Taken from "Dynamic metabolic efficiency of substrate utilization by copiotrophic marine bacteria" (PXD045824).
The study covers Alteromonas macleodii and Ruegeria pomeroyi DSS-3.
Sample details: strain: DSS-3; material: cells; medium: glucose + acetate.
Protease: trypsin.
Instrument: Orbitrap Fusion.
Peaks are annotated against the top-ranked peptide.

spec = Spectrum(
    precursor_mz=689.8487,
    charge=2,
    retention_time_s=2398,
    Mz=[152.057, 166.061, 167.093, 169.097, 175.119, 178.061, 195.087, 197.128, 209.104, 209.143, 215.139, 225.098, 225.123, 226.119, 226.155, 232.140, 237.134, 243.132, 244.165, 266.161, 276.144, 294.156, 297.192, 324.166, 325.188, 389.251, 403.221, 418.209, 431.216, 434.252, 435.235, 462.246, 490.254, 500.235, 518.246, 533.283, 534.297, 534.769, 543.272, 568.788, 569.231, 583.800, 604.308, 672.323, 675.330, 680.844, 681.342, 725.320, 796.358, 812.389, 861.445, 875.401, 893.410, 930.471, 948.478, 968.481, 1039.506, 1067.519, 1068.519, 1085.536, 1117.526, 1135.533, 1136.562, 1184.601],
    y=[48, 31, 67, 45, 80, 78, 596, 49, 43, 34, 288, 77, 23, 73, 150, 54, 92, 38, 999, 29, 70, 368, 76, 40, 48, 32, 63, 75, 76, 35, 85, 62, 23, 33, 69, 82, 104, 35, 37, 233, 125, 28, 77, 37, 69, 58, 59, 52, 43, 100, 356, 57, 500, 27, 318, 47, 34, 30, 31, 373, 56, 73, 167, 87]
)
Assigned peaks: [(175.119, "y1 +R"), (435.235, "y3 +PY"), (534.297, "y4 +V"), (861.445, "y7 +PTE"), (948.478, "y8 +S"), (1085.536, "y9 +H"), (543.272, "y9++"), (1184.601, "y10 +V"), (195.087, "b2 +GH"), (294.156, "b3 +V"), (431.216, "b4 +H"), (518.246, "b5 +S"), (418.209, "y3-NH3"), (930.471, "y8-H2O"), (1067.519, "y9-H2O"), (1068.519, "y9-NH3"), (583.800, "y10-H2O++"), (276.144, "b3-H2O"), (500.235, "b5-H2O"), (167.093, "a2"), (266.161, "a3"), (403.221, "a4"), (490.254, "a5"), (680.844, "precursor-H2O++"), (197.128, "int. VP"), (225.098, "int. HS"), (237.134, "int. HV"), (324.166, "int. VHS"), (681.342, "precursor-H2O++ isotope")]
Peptide call: GHVHSPTEVPYR (prob. 99%)
Modifications: none | Elemental formula: C61H91N19O18 | Theoretical neutral mass: 1377.6789 Da | Matched intensity: 46% | Backbone bonds with an ion: 7 of 11 | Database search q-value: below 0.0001 | From protein: S-methyl-5'-thioadenosine phosphorylase (mtaP, Q5LNZ2) | Position in protein: 58-69 | Protein's organism: Ruegeria pomeroyi
Probable second peptide in the scan: EIPAGVHAASSDPK, charge 2, m/z 689.85; its peaks: b2 243.132, y2 244.165, y7 675.330, y8 812.389, y10 968.481, b12 1135.533, y12 1136.562